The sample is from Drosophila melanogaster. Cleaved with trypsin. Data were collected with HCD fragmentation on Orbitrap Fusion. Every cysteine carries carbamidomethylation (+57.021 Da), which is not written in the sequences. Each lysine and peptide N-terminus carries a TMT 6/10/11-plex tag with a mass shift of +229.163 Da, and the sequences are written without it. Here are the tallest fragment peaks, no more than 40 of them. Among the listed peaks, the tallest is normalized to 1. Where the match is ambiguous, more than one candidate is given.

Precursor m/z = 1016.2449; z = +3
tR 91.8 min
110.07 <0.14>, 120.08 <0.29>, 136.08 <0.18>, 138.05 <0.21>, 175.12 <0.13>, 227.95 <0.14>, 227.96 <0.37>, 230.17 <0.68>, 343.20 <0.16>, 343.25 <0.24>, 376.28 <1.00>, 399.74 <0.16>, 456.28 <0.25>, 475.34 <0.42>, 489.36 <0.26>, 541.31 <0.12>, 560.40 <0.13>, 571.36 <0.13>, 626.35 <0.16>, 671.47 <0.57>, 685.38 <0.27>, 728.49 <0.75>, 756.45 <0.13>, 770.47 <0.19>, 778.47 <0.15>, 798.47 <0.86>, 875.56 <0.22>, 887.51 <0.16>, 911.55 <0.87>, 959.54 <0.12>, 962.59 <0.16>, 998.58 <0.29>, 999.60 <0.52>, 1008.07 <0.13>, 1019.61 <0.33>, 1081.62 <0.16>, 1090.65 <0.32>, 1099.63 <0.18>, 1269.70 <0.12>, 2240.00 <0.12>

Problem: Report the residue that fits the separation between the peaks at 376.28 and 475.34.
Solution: Observed difference: 99.06. Matching residue: valine (V). Residue mass: 99.07.

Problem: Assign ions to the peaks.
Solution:
mz,ion
120.08,immonium F
230.17,cleaved tag
343.25,b1
376.28,y1
475.34,y2
671.47,y4
685.38,b4
728.49,y5
770.47,a5
798.47,b5
875.56,y6
911.55,b6
962.59,y7
998.58,b7
1019.61,y8
1081.62,b8-H2O
1090.65,y9
1099.63,b8
1269.70,b10-H2O

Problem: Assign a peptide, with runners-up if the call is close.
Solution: INNNIISTSTLGSDALLAGSFGPVVK [99%]